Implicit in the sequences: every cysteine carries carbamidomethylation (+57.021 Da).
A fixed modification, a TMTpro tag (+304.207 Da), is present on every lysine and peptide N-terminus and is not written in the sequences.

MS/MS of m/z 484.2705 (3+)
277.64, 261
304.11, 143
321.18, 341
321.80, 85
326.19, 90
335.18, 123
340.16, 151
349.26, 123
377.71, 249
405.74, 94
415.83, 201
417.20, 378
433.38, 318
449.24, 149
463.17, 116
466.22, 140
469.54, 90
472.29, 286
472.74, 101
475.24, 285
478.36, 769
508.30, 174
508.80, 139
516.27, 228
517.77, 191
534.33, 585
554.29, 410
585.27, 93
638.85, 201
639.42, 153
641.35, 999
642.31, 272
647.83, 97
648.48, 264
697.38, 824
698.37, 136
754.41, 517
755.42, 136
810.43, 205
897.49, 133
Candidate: QTYLSHLER (almost certain)
Chemical formula: C58[13C]7H104N16[15N]2O19; Mass error: -0.3 ppm; Backbone bonds with an ion: 8 of 8; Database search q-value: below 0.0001; Neutral mass: 1449.790 Da; Residues the ladder does not order: none
Marked peaks:
y4^2 277.64
y2 304.11
y5^2 321.18
y6^2 377.71
b4^2 405.74
y3 417.20
b1 433.38
b5^2 449.24
precursor-H2O^3 478.36
b6-H2O^2 508.80
b2-H2O 516.27
b6^2 517.77
b2 534.33
y4 554.29
b8^2 638.85
y5 641.35
y5 M+1 642.31
b3 697.38
b3 M+1 698.37
y6 754.41
y6 M+1 755.42
b4 810.43
b5 897.49

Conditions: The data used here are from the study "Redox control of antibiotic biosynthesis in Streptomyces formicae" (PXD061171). Organism(s): Streptomyces formicae. Experimental condition: material: whole-cell biomass; medium: SFM agar; time: 5 days growth. The digesting enzyme was trypsin. For these measurements the instrument was Orbitrap Eclipse and fragmentation was done by CID. Low-resolution MS/MS; allow 0.5 m/z on fragment masses.